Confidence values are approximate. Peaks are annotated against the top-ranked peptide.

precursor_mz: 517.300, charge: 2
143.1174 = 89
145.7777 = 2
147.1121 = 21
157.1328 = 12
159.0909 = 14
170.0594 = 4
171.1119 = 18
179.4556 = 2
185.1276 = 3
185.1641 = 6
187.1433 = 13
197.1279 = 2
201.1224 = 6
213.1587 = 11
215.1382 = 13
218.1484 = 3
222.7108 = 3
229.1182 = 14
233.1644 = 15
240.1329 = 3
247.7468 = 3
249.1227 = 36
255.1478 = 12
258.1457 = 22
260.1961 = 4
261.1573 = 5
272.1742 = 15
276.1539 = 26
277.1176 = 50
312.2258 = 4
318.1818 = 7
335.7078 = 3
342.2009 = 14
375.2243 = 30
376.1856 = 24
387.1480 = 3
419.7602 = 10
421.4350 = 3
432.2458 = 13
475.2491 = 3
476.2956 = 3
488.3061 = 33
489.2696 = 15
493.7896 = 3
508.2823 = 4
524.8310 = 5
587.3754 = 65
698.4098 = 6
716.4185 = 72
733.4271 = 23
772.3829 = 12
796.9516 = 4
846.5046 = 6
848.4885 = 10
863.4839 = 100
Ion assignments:
m/z 147.1121: y1
m/z 276.1539: y2
m/z 375.2243: y3
m/z 488.3061: y4
m/z 587.3754: y5
m/z 716.4185: y6
m/z 863.4839: y7
m/z 432.2458: y7²⁺
m/z 171.1119: b2
m/z 318.1818: b3
m/z 258.1457: y2-H2O
m/z 698.4098: y6-H2O
m/z 143.1174: a2
m/z 185.1641: internal-VL-CO
m/z 201.1224: internal-EV-CO
m/z 213.1587: internal-VL
m/z 229.1182: internal-EV
m/z 233.1644: internal-LF-CO
m/z 249.1227: internal-FE-CO
m/z 261.1573: internal-LF
m/z 277.1176: internal-FE
m/z 312.2258: internal-VLV
m/z 342.2009: internal-EVL
m/z 376.1856: internal-FEV
m/z 489.2696: internal-LFEV
Sequences that fit:
- GLFEVLVEK: 0.99
PTMs: none | Molecular formula: C49H80N10O14 | Calculated monoisotopic mass: 1032.5855 Da | Backbone bonds with an ion: 7 of 8 | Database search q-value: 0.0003 | From protein: SRSF protein kinase 1 (SRPK1, Q96SB4) | Neutral mass: 1032.585 Da | Peptide ends: one end was not made by the enzyme | Order not shown by the fragments: G1-L2

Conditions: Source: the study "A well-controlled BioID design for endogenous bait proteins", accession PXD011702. Origin (species): Homo sapiens. Experimental condition: strain: HCT116; material: cells; treatment: doxorubicin and biotin; dose: doxorubicin 1 µM; biotin 50 µM; time: 24 h; medium: McCoy's 5A with dialyzed FBS; extract: streptavidin enrichment of biotinylated proteins. The proteins underwent trypsin digestion. Mass spectrometer used: Q Exactive. Charge deconvolution was applied to those fragments whose charge was readable.